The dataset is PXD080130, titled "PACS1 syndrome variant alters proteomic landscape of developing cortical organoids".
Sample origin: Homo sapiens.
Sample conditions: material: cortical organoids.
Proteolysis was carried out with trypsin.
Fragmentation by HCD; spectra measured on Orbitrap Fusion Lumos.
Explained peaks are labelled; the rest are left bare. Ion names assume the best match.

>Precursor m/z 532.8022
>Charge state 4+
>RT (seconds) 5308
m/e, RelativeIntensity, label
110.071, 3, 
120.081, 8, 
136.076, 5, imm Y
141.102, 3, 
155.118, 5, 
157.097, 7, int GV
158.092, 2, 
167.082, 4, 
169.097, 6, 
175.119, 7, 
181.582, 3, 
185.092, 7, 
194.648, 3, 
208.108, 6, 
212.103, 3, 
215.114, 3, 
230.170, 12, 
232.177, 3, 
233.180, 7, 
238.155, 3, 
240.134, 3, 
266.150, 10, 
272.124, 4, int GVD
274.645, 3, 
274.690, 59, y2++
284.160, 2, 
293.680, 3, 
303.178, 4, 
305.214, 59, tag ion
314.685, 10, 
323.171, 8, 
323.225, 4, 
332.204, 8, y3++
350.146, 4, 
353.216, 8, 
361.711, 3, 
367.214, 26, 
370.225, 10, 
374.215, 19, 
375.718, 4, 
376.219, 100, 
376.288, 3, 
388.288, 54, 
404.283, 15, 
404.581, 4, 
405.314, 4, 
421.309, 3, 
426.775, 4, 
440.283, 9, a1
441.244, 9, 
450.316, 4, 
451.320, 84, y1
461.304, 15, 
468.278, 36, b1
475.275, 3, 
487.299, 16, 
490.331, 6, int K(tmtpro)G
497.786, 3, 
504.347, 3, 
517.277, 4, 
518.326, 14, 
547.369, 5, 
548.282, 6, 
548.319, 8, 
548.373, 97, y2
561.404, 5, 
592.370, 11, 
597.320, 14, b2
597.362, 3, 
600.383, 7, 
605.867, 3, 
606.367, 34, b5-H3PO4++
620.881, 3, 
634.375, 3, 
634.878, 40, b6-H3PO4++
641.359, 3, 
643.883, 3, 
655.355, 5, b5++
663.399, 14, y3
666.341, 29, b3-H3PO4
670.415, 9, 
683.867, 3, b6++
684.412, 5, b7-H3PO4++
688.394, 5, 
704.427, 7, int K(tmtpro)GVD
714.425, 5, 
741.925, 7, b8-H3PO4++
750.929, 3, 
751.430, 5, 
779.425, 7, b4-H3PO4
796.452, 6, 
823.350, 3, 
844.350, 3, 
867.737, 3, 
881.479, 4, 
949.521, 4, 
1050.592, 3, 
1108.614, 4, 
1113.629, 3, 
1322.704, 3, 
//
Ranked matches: {"(tmtpro)-YES(ph)LK(tmtpro)GVDPK(tmtpro)": "confident"}
PTMs: a TMTpro tag on the N-terminus, phosphorylation on S3, a TMTpro tag on K5 and a TMTpro tag on K10
Chemical formula: C75[13C]21H158N15[15N]6O29P
Monoisotopic mass: 2127.1799 Da
Intensity explained: 48%
Bond coverage: 7 of 9
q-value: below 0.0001
Protein match: Large ribosomal subunit protein eL29 (RPL29, P47914)
Organism: Homo sapiens
Observed mass: 2127.180 Da
Order taken from the database: S3-K5